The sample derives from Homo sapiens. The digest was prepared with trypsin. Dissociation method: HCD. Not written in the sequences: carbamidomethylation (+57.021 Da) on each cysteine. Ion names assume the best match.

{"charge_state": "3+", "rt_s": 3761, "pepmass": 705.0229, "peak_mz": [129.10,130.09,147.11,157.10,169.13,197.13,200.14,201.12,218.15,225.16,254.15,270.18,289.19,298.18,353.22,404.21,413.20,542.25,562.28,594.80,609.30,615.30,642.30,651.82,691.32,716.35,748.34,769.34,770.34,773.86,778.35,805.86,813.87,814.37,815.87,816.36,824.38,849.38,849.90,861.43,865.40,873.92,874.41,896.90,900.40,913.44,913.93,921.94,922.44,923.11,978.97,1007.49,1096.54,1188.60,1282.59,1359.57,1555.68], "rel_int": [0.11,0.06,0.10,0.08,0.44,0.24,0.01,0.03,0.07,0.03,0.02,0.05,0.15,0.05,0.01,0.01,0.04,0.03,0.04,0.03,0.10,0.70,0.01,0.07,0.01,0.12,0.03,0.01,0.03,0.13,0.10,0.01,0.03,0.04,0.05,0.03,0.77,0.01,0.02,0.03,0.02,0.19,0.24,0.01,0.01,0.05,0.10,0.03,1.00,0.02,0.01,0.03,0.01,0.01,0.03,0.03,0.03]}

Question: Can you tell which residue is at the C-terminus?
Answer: Lysine (K)

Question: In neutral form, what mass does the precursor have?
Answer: With 1.00728 as the proton mass, (m/z − 1.00728) × 3 = 2112.047 Da.

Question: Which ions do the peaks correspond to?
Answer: [(147.11, "y1 +K"), (218.15, "y2 +A"), (289.19, "y3 +A"), (404.21, "y4 +N[+0.9840]"), (562.28, "y6 +SA"), (691.32, "y7 +E"), (748.34, "y8 +G"), (861.43, "y9 +L"), (1188.60, "y12 +GNR"), (594.80, "y12^2"), (651.82, "y13^2 +N"), (716.35, "y14^2 +E"), (773.86, "y15^2 +D"), (824.38, "y16^2 +T"), (873.92, "y17^2 +V"), (922.44, "y18^2 +P"), (615.30, "y18^3"), (978.97, "y19^2 +I"), (1007.49, "y20^2 +G"), (157.10, "b2 +VG"), (270.18, "b3 +I"), (1096.54, "b11"), (130.09, "y1-NH3"), (200.14, "y2-H2O"), (201.12, "y2-NH3"), (815.87, "y16-NH3^2"), (865.40, "y17-NH3^2"), (913.44, "y18-H2O^2"), (913.93, "y18-NH3^2"), (129.10, "a2"), (169.13, "int. PV-CO"), (197.13, "int. PV"), (298.18, "int. PVT"), (413.20, "int. PVTD"), (542.25, "int. PVTDE"), (874.41, "y17^2+i")]

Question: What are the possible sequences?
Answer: VGIPVTDENGNRLGESAN[+0.9840]AAK
Reliability: 99%
Lower-ranked matches: nothing close